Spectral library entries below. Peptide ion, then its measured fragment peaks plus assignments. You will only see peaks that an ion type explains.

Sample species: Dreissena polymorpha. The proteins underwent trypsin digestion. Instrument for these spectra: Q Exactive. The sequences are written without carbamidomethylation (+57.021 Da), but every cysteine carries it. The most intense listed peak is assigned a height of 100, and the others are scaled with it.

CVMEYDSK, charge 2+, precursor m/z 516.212
72.081 20 immonium V
84.045 11 immonium E-H2O
84.081 37 immonium K-NH3
102.055 8 immonium E
104.053 8 immonium M
129.102 53 y1-H2O
130.086 11 y1-NH3
133.043 24 a1
136.076 25 immonium Y
147.113 16 y1
203.066 11 int(DS)
216.134 7 y2-H2O
232.111 100 a2
233.094 6 int(ME-CO)
234.145 41 y2
260.106 18 b2
261.090 19 int(ME)
349.171 13 y3
512.236 19 y4
641.278 7 y5
772.318 25 y6
Match probability: 99%

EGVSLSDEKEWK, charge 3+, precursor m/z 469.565
129.102 100 y1-H2O
130.087 16 y1-NH3
147.113 18 y1
169.061 11 b2-H2O
187.071 8 b2
333.191 21 y2
351.184 10 y5-H2O^2
355.160 8 b4-H2O
360.193 8 y5^2
461.217 16 y7^2
834.399 8 y6
921.430 34 y7
Match probability: 99%

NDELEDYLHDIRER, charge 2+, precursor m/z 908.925
175.119 35 y1
230.077 24 b2
304.161 7 y2
359.119 26 b3
472.203 9 b4
551.293 100 y8^2
556.322 12 y4-NH3
573.347 48 y4
608.808 15 y9^2
671.344 9 y5-NH3
688.370 11 y5
716.274 8 b6
729.872 13 y11^2
785.379 13 y12-H2O^2
794.390 35 y12^2
808.406 14 y6-NH3
825.428 10 y6
899.923 15 prec-H2O^2
900.414 62 prec-NH3^2
1083.574 56 y8-H2O
1244.506 19 b10
1328.616 8 y10-NH3
Match probability: 99%